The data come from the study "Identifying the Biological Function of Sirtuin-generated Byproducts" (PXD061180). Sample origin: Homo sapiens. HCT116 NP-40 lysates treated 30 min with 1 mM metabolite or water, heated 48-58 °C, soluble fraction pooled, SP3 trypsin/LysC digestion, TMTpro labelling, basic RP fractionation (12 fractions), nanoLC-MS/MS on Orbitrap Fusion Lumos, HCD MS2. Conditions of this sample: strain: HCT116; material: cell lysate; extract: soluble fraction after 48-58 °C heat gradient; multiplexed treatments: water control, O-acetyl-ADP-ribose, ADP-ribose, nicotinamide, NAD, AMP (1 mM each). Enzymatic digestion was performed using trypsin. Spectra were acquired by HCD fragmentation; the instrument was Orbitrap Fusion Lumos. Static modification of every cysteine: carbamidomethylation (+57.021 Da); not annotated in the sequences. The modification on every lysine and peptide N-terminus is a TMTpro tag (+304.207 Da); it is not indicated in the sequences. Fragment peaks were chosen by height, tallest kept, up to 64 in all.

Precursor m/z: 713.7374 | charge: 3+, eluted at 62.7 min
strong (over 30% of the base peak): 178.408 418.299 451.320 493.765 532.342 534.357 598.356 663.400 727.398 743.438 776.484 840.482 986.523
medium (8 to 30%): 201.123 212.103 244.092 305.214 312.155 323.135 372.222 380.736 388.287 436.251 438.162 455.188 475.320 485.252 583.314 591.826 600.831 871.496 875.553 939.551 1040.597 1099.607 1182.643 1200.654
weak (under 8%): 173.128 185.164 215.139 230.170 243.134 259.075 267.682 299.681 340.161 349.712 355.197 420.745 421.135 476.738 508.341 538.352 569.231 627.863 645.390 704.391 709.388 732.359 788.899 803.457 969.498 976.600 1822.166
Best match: LGGPNQDLTVLEM(+15.99)K
Posterior probability: 0.99
Molecular formula: C81[13C]14H161N19[15N]4O29S
Monoisotopic mass: 2138.1902 Da
Precursor mass error: +0.1 ppm
Share of listed intensity explained: 65%
Cleavages seen: 12 of 13
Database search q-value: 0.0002
From protein: Protein OS-9 (OS9, Q13438)
Position in protein: 550-563
Protein's organism: Homo sapiens
Precursor neutral mass: 2138.190 Da
Order not shown by the fragments: P4-N5
Labelled peaks: 451.320: y1; 598.356: y2; 299.681: y2^2; 727.398: y3; 840.482: y4; 420.745: y4^2; 939.551: y5; 1040.597: y6; 418.299: b1; 475.320: b2; 532.342: b3; 743.438: b5; 871.496: b6; 986.523: b7; 1099.607: b8; 1200.654: b9; 534.357: y2-64; 267.682: y2-64^2; 663.400: y3-64; 709.388: y3-18; 355.197: y3-18^2; 776.484: y4-64; 875.553: y5-64; 976.600: y6-64; 969.498: b7-17; 1182.643: b9-18; 173.128: internal TV-28; 201.123: internal TV; 212.103: internal PN; 215.139: internal LT; 243.134: internal LE; 244.092: internal QD; 340.161: internal PNQ; 455.188: internal PNQD; 305.214: tag ion